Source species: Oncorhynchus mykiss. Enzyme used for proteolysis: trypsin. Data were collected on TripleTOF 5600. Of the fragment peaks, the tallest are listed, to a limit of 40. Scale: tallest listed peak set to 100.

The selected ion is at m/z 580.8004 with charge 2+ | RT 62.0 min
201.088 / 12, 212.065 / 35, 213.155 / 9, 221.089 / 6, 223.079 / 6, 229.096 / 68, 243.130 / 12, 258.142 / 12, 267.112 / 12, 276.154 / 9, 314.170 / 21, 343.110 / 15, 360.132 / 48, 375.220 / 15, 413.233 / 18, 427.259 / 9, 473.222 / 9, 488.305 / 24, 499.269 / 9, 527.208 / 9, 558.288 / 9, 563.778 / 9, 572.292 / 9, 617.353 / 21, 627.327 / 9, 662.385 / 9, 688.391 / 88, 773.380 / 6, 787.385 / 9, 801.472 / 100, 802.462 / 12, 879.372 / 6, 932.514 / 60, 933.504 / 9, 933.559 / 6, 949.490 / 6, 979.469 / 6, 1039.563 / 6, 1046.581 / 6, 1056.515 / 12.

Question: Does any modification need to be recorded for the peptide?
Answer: No reportable modification.

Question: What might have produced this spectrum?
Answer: NNMLAELVEK
Estimated probability: 99%

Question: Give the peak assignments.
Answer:
801.472	y(7)
688.391	y(6)
229.096	b(2)
932.514	y(8)
360.132	b(3)
212.065	b(2)-NH3
488.305	y(4)
314.170	internal-LAE
617.353	y(5)
343.110	b(3)-NH3
375.220	y(3)
201.088	internal-AE
258.142	y(2)-H2O
276.154	y(2)
427.259	internal-LAEL
473.222	b(4)
572.292	precursor-NH3²⁺